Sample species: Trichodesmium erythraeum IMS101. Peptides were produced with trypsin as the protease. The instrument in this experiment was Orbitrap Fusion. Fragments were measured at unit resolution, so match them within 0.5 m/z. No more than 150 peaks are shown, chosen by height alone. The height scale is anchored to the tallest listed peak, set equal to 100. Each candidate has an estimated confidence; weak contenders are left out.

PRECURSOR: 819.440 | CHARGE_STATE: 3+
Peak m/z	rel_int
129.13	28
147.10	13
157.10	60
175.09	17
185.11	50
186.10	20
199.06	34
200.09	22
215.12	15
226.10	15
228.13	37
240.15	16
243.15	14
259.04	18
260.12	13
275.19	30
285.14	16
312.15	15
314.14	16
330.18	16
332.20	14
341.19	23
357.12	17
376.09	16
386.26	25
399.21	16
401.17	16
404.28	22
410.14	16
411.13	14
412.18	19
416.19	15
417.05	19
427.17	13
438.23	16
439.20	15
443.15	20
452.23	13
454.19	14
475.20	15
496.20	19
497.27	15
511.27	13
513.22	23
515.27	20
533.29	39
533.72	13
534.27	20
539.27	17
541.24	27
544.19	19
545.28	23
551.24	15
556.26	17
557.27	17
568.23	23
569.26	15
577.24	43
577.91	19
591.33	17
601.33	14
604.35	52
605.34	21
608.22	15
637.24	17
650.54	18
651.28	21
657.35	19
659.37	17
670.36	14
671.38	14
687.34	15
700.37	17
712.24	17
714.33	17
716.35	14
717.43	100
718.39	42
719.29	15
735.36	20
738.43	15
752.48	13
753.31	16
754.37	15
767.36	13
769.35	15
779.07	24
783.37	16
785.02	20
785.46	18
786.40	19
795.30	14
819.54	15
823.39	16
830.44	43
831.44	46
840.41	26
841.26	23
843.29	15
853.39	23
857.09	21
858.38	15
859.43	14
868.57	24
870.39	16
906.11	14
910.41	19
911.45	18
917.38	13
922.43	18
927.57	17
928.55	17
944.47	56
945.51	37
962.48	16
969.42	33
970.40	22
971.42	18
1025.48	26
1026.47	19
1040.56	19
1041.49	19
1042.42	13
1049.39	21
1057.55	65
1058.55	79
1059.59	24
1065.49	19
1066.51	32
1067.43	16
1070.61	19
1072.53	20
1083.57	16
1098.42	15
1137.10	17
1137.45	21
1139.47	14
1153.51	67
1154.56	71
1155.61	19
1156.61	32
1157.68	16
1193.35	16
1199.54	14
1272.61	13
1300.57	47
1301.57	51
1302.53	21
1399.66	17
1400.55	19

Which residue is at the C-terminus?
Lysine, K.

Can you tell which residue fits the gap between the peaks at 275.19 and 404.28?
The gap amounts to 129.09; the matching residue is glutamate (E) at residue mass 129.04.

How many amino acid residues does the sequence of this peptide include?
A total of 22 residues.

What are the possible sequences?
1. ALESLTHTGDQFVLNILAEEKK	confident

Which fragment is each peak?
147.10 is y1, 275.19 is y2, 404.28 is y3, 533.29 is y4, 604.35 is y5, 717.43 is y6, 830.44 is y7, 944.47 is y8, 1057.55 is y9, 1156.61 is y10, 716.35 is y12++, 1193.35 is y21++, 185.11 is b2, 314.14 is b3, 401.17 is b4, 853.39 is b8, 427.17 is b8++, 910.41 is b9, 1025.48 is b10, 513.22 is b10++, 1153.51 is b11, 577.24 is b11++, 1300.57 is b12, 1399.66 is b13, 870.39 is b16++, 962.48 is b18++, 386.26 is y3-H2O, 515.27 is y4-H2O, 1040.56 is y9-NH3, 496.20 is b5-H2O, 157.10 is a2, 700.37 is b13++ or y6-NH3, 605.34 is y5 isotope, 718.39 is y6 isotope, 945.51 is y8 isotope, 1026.47 is b10 isotope, 1157.68 is y10 isotope, 1400.55 is b13 isotope

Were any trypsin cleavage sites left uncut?
1, on the C-terminal side of K21.

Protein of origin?
Flavin reductase-like, FMN-binding (Tery_0770, Q117X8), residues 472 to 493.